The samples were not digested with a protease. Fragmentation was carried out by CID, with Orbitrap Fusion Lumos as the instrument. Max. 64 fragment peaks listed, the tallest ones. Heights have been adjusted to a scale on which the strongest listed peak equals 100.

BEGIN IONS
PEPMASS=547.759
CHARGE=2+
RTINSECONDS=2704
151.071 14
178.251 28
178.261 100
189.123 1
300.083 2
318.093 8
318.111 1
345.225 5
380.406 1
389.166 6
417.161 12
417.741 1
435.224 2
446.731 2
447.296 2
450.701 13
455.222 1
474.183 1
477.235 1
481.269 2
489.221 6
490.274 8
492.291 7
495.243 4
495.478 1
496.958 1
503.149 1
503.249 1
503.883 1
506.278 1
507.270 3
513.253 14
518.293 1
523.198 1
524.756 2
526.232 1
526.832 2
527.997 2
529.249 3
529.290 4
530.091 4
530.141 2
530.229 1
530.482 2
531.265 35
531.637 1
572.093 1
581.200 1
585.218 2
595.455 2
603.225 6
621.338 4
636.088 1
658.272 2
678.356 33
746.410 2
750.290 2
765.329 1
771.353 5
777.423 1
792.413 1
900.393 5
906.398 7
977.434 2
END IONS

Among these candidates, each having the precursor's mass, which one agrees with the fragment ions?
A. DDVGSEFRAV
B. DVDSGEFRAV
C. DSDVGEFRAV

Selected: C, DSDVGEFRAV. Tally of matched b and y ions: 10 for A, 12 for B and 15 for C.

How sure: high, 99%
Fragment matches:
678.356 y6
417.161 b4
318.093 b3
492.291 y4
906.398 b8
389.166 a4
603.225 b6
489.221 b9^2
345.225 y3
621.338 y5
300.083 b3-H2O
750.290 b7
585.218 b6-H2O
977.434 b9
446.731 y8^2
777.423 y7
474.183 b5
189.123 y2